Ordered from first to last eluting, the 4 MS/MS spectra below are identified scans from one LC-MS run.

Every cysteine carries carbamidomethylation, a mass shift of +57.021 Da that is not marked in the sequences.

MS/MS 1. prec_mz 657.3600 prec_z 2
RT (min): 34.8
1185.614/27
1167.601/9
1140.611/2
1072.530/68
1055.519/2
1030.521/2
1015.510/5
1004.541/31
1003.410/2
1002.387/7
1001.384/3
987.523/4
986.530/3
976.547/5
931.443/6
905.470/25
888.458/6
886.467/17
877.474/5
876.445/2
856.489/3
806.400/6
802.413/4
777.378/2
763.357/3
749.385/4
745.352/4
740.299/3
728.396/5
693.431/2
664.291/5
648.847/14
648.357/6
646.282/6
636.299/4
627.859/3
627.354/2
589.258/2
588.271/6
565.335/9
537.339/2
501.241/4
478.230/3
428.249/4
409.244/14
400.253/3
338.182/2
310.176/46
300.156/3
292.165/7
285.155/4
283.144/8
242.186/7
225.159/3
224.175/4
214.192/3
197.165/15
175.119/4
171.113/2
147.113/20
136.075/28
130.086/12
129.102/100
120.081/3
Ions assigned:
y1-H2O	129.102
y1-NH3	130.086
Y immonium	136.075
y1	147.113
internal IG	171.113
a2	214.192
b2-H2O	224.175
b2-NH3	225.159
b2	242.186
y2-H2O	292.165
internal IGE	300.156
y2	310.176
a4	400.253
y3	409.244
b4	428.249
y5	565.335
precursor-H2O^2+	648.357
precursor-NH3^2+	648.847
y6	728.396
b7	749.385
b8	806.400
a9	877.474
y8	886.467
b9	905.470
a10	976.547
b10-H2O	986.530
b10-NH3	987.523
b10	1004.541
y9	1015.510
y10	1072.530
b11	1167.601
y11	1185.614
Candidates:
1. KIGEGTYGVVYK	0.99
Error: +2.1 ppm

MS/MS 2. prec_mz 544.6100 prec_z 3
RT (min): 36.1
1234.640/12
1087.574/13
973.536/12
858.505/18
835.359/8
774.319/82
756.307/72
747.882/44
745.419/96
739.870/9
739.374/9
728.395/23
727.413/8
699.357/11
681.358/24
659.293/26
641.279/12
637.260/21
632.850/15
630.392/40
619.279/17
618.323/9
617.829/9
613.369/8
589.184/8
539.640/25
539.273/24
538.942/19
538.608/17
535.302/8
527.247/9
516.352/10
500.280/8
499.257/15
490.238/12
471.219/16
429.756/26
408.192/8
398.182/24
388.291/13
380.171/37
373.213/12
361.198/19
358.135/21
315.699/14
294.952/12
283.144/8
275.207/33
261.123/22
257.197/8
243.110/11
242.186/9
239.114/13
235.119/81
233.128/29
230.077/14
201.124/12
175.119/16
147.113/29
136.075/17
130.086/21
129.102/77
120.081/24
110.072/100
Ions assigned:
H immonium	110.072
F immonium	120.081
y1-H2O	129.102
y1-NH3	130.086
Y immonium	136.075
y1	147.113
internal ND	230.077
internal PY-CO	233.128
b2	235.119
internal IK	242.186
internal NQ	243.110
y2-H2O	257.197
internal PY	261.123
y2	275.207
y5^2+	315.699
internal DNQ	358.135
y6^2+	373.213
b3-H2O	380.171
y3	388.291
b3	398.182
internal PYF	408.192
y7^2+	429.756
internal LDNQ	471.219
y4	516.352
precursor-H2O^3+	538.608
precursor-H2O^3+ M+1	538.942
precursor-H2O^3+ M+2	539.273
y5-NH3	613.369
y10^2+	617.829
y5	630.392
internal PYFND	637.260
b5-H2O	641.279
b5	659.293
y11^2+	699.357
y6-H2O	727.413
y6-NH3	728.395
y12-NH3^2+	739.374
y12-NH3^2+ M+1	739.870
y6	745.419
y12^2+	747.882
b6-H2O	756.307
b6	774.319
y7	858.505
y8	973.536
y9	1087.574
y10	1234.640
Candidates:
1. HPYFNDLDNQIKK	0.99
Error: -1.3 ppm

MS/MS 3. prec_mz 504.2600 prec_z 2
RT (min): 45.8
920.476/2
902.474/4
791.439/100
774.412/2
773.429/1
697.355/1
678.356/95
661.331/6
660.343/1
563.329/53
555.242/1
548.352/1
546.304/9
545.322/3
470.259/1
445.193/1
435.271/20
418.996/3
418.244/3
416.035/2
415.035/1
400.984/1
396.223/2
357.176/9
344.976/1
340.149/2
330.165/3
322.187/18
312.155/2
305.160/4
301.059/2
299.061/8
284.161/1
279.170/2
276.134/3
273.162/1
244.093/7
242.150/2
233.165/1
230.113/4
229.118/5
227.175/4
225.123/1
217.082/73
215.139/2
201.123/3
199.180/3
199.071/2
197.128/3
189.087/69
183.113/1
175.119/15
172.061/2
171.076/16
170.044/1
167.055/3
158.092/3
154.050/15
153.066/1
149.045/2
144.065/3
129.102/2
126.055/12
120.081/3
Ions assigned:
F immonium	120.081
y1-NH3	158.092
y1	175.119
a2	189.087
b2-H2O	199.071
internal ID-CO	201.123
b2	217.082
internal ID	229.118
internal QL	242.150
internal DQ	244.093
y2-NH3	305.160
b3-H2O	312.155
y2	322.187
b3	330.165
internal IDQ	357.176
y6^2+	396.223
y3-NH3	418.244
y3	435.271
b4	445.193
internal IDQL	470.259
y4-H2O	545.322
y4-NH3	546.304
b5-H2O	555.242
y4	563.329
y5-H2O	660.343
y5-NH3	661.331
y5	678.356
y6-H2O	773.429
y6-NH3	774.412
y6	791.439
y7-H2O	902.474
y7	920.476
Candidates:
1. SEIDQLFR	0.99
Error: -2.9 ppm

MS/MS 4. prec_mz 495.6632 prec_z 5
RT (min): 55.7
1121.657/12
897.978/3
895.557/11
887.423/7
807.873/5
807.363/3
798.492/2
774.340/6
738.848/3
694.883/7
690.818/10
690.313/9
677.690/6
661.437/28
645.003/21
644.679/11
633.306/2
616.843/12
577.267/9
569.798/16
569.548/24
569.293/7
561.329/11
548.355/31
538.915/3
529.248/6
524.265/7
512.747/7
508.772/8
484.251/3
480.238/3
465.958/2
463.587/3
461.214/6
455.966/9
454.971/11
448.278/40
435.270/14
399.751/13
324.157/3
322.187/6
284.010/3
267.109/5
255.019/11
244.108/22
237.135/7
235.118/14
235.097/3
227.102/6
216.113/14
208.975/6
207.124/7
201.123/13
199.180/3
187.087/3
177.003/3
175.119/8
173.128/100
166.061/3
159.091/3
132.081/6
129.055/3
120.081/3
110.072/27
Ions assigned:
H immonium	110.072
F immonium	120.081
W immonium	159.091
a2	173.128
y1	175.119
b2	201.123
internal PH-CO	207.124
internal GW-CO	216.113
internal EP	227.102
internal PH	235.118
internal VH	237.135
internal GW	244.108
internal HE	267.109
y2	322.187
internal PEP	324.157
y6^2+	399.751
y3	435.270
y7^2+	448.278
internal PEPH	461.214
internal GWVH	480.238
y4	548.355
y9^2+	561.329
y10-H2O^2+	616.843
y15^3+	644.679
y5	661.437
y16^3+	677.690
y6	798.492
y7	895.557
y14^2+	897.978
y9	1121.657
Candidates:
1. SLGWVHYMIHEPEPHILLFR	0.99
Error: +2.7 ppm

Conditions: Species of origin: Homo sapiens. Ion dissociation was performed by HCD.